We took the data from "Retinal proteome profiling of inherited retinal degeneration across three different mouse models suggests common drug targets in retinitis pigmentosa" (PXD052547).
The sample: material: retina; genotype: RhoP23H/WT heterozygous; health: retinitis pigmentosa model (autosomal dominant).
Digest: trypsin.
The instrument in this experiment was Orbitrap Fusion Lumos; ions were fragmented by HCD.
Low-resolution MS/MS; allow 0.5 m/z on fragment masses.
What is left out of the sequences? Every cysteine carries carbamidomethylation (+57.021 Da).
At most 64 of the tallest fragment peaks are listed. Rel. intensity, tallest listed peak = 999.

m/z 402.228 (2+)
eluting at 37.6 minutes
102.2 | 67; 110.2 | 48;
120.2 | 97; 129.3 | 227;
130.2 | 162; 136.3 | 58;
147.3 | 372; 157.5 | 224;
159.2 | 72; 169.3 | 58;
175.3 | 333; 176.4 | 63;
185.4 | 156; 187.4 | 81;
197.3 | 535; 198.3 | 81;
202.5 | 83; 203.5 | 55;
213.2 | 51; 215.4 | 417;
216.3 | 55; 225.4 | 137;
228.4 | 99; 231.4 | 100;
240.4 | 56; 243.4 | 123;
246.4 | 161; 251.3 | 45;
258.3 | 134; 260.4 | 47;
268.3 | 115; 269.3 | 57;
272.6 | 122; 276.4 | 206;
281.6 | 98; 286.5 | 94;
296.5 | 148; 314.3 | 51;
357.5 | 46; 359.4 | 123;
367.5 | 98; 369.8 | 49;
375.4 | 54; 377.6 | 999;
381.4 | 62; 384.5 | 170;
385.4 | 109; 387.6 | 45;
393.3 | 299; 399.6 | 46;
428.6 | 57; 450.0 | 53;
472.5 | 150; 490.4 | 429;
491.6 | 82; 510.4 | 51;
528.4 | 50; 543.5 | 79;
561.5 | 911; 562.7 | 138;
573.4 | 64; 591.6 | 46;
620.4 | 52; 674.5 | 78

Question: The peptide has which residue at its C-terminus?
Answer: The residue is lysine (K).

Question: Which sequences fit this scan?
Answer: {"ELALTEK": "confident, 99%"}

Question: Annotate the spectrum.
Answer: 147.3 [y1], 276.4 [y2], 377.6 [y3], 490.4 [y4], 561.5 [y5], 281.6 [y5^2], 243.4 [b2], 314.3 [b3], 528.4 [b5], 129.3 [y1-H2O], 258.3 [y2-H2O], 359.4 [y3-H2O], 472.5 [y4-H2O], 543.5 [y5-H2O], 225.4 [b2-H2O], 102.2 [a1], 215.4 [a2], 393.3 [precursor-H2O^2], 491.6 [y4 isotope], 562.7 [y5 isotope]

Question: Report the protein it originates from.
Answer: Protein-arginine deiminase type-2 (Padi2, Q08642), residues 566 to 572.

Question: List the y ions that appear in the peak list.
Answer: y1, y2, y3, y4 and y5.

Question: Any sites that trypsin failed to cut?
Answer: No missed sites.